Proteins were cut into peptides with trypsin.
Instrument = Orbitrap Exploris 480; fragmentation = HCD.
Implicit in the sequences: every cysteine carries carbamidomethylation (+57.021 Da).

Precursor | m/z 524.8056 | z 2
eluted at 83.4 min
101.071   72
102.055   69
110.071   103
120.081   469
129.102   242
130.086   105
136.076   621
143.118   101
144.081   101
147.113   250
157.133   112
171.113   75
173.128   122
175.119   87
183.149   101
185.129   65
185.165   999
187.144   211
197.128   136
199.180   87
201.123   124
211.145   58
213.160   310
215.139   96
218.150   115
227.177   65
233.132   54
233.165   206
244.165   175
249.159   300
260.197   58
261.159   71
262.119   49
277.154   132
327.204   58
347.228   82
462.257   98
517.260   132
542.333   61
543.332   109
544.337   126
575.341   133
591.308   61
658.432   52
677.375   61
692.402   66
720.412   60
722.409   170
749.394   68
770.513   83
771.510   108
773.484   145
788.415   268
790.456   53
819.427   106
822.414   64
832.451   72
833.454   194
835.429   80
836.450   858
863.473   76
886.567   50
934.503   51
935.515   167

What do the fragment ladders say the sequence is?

In neutral form, the 2+ precursor at m/z 524.8056 has a mass of 1047.597 Da.

The y ions, taken from the C-terminus, build up from water plus a proton (19.018):
y1 147.113: +128.095 = K
y2 260.197: +113.084 = L/I
y3 347.228: +87.031 = S
y4 462.257: +115.029 = D
y5 575.341: +113.084 = L/I
y6 722.409: +147.068 = F
y7 836.450: +114.041 = N
y8 935.515: +99.065 = V
Intact peptide (MH+) less the final y ion: 113.09 = L/I

b series, N-terminal end first, starting from the mass of a proton (1.007):
b2 213.160: +212.153 = a gap that may be L/I + V (this step gives no order)
b3 327.204: +114.044 = N

Peptide matched to the spectrum: LVNFLDSIK, computed mass 1047.596 Da. Telling L from I takes more than these masses.

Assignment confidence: 0.99
Fragment annotation: 147.113 [y1]; 260.197 [y2]; 347.228 [y3]; 462.257 [y4]; 575.341 [y5]; 722.409 [y6]; 836.450 [y7]; 935.515 [y8]; 213.160 [b2]; 327.204 [b3]; 129.102 [y1-H2O]; 130.086 [y1-NH3]; 819.427 [y7-NH3]; 185.165 [a2]; 173.128 [internal SI-CO]; 201.123 [internal SI]; 233.165 [internal FL-CO]; 261.159 [internal FL]; 262.119 [internal NF]; 120.081 [F immonium]